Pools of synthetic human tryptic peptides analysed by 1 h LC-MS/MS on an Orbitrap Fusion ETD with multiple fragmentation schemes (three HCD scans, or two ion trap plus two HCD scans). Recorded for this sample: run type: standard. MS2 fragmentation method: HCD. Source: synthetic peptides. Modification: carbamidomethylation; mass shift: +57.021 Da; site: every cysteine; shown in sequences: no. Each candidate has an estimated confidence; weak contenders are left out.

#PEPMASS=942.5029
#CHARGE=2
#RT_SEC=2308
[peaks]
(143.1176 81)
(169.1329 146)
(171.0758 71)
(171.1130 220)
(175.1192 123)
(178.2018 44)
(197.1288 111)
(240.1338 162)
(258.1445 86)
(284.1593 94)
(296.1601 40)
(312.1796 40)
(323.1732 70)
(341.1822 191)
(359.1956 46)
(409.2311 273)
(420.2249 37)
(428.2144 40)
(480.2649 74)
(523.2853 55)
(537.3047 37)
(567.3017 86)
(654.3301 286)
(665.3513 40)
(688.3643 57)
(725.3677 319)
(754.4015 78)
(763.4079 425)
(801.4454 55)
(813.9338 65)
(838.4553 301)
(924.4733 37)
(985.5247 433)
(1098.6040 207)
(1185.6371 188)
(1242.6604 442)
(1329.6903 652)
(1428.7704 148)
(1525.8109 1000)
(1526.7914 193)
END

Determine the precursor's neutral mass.
1882.991 Da, from (m/z − 1.00728) × 2.

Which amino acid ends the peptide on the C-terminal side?
Arginine, i.e. R.

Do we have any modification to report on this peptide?
No.

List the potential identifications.
VASTPVSGSLFLASSAPHR, probability 99%

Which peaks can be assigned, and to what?
y(1) = 175.1192, y(2) = 312.1796, y(3) = 409.2311, y(4) = 480.2649, y(5) = 567.3017, y(6) = 654.3301, y(7) = 725.3677, y(8) = 838.4553, y(9) = 985.5247, y(10) = 1098.6040, y(11) = 1185.6371, y(12) = 1242.6604, y(13) = 1329.6903, y(13)++ = 665.3513, y(14) = 1428.7704, y(15) = 1525.8109, y(15)++ = 763.4079, y(16)++ = 813.9338, b(2) = 171.1130, b(3) = 258.1445, b(4) = 359.1956, y(15)-H2O++ = 754.4015, b(3)-H2O = 240.1338, b(4)-H2O = 341.1822, b(6)-H2O = 537.3047, a(2) = 143.1176, int PV-CO = 169.1329, int PV = 197.1288, int PVS = 284.1593, int PVSGS = 428.2144

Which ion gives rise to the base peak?
m/z 1525.8109 corresponds to y(15), i.e. the last 15 residues (PVSGSLFLASSAPHR), charge 1+.

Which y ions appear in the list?
y1, y2, y3, y4, y5, y6, y7, y8, y9, y10, y11, y12, y13, y14, y15 and y16.